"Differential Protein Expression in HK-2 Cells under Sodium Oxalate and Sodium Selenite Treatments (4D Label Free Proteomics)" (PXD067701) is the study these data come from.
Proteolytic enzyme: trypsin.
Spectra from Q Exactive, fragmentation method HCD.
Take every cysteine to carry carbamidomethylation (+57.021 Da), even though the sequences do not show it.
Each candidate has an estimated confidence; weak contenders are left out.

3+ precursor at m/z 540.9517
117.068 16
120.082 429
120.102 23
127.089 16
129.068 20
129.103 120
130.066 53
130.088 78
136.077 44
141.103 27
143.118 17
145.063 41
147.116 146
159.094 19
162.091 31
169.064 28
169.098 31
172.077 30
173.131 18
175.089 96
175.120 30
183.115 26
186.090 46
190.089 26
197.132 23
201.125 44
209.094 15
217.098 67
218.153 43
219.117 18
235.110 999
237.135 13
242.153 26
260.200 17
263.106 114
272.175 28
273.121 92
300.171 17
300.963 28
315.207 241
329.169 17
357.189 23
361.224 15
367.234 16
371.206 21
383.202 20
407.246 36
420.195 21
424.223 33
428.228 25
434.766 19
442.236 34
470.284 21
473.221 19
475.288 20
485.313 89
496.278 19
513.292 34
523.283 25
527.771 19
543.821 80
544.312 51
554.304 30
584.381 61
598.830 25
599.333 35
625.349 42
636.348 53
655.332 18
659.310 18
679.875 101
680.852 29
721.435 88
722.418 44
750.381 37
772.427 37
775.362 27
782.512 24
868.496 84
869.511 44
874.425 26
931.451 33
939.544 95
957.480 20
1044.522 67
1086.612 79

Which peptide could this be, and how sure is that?
#1 DFSGQFAFHVGLPAK, 0.99

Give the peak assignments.
a2 235.110 | imm. F 120.082 | y3 315.207 | y1 147.116 | y1-H2O 129.103 | b2 263.106 | y13++ 679.875 | y9 939.544 | SGQ internal 273.121 | y5 485.313 | y7 721.435 | y8 868.496 | y10++ 543.821 | y10 1086.612 | y1-NH3 130.088 | y6 584.381 | y12++ 636.348 | GQ internal 186.090 | y2-NH3 201.125 | y2 218.153 | SG internal 145.063 | HVGL internal 407.246 | y11-NH3++ 599.333 | PA internal 169.098 | PA-CO internal 141.103 | y9++ 470.284 | y8++ 434.766 | SG-CO internal 117.068 | VGLP internal 367.234 | y7++ 361.224 | HV internal 237.135

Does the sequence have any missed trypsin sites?
No.